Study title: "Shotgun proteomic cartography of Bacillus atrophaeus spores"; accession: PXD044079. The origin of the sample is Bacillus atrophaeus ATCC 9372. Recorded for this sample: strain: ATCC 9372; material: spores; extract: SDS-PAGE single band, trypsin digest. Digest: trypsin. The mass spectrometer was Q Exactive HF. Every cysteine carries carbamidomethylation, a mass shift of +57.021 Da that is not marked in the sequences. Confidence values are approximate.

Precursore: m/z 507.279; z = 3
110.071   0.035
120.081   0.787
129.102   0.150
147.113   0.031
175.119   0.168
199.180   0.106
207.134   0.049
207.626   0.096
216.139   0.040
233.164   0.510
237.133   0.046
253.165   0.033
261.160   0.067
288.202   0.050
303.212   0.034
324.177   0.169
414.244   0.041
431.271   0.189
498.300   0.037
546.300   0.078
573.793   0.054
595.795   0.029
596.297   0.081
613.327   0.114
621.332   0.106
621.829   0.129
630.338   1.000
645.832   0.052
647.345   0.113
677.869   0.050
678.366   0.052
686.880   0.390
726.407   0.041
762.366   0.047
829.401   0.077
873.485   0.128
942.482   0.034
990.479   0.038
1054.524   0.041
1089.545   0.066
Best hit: FIIRVEDTDQKR [very high]
PTMs: none | Matched intensity: 82% | Bond coverage: 10 of 11 | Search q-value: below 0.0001 | Source protein: Glutamate--tRNA ligase (gltX, A0ABN3ZL38) | Protein's organism: Bacillus atrophaeus | Neutral mass: 1518.815 Da
Peak assignments:
110.071   0.035 ?
120.081   0.787 imm. F
129.102   0.150 ?
147.113   0.031 ?
175.119   0.168 y1
199.180   0.106 ?
207.134   0.049 ?
207.626   0.096 y3-17(2+)
216.139   0.040 y3(2+)
233.164   0.510 a2
237.133   0.046 ?
253.165   0.033 ?
261.160   0.067 b2
288.202   0.050 ?
303.212   0.034 y2
324.177   0.169 y5(2+)
414.244   0.041 y3-17
431.271   0.189 y3
498.300   0.037 internal IRVE
546.300   0.078 y4
573.793   0.054 y9(2+)
595.795   0.029 ?
596.297   0.081 ?
613.327   0.114 ?
621.332   0.106 y10-18(2+)
621.829   0.129 y10-17(2+)
630.338   1.000 y10(2+)
645.832   0.052 ?
647.345   0.113 y5
677.869   0.050 y11-18(2+)
678.366   0.052 y11-17(2+)
686.880   0.390 y11(2+)
726.407   0.041 ?
762.366   0.047 y6
829.401   0.077 ?
873.485   0.128 b7
942.482   0.034 ?
990.479   0.038 y8
1054.524   0.041 ?
1089.545   0.066 b9